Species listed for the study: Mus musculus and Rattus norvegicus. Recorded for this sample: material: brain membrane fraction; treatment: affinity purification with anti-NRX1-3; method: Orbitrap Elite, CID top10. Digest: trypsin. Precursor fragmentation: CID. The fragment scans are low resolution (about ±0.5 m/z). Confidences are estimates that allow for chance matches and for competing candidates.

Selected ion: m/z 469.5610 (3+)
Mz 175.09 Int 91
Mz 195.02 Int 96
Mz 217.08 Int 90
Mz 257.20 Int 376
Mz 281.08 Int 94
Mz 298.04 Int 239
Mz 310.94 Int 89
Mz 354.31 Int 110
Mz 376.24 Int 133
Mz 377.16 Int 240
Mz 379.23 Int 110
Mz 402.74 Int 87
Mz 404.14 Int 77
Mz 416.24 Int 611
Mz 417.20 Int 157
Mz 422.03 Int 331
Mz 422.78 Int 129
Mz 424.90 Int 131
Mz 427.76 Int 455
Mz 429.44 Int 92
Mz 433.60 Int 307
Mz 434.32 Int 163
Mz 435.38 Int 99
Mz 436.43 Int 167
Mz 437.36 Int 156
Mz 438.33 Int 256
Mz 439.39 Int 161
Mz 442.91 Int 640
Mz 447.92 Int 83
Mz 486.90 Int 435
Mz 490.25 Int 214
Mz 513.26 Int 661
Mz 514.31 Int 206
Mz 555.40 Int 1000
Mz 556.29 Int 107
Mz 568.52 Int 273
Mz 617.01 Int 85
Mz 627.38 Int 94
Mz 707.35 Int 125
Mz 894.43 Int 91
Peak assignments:
513.26	y5
416.24	y4
257.20	y5++
422.03	y12+++
568.52	y11++
514.31	y5 13C
417.20	y4 13C
707.35	y7
354.31	y7++
379.23	b7++ or y11+++
175.09	y1
894.43	b8
617.01	b12++
447.92	b8++
Putative peptide: [Formyl]-DKGHPHGHPPGSR (60%); or DK[Formyl]GHPHGHPPGSR (15%); or none of these (25%)
The fragments leave the site open.
Precursor neutral mass: 1405.661 Da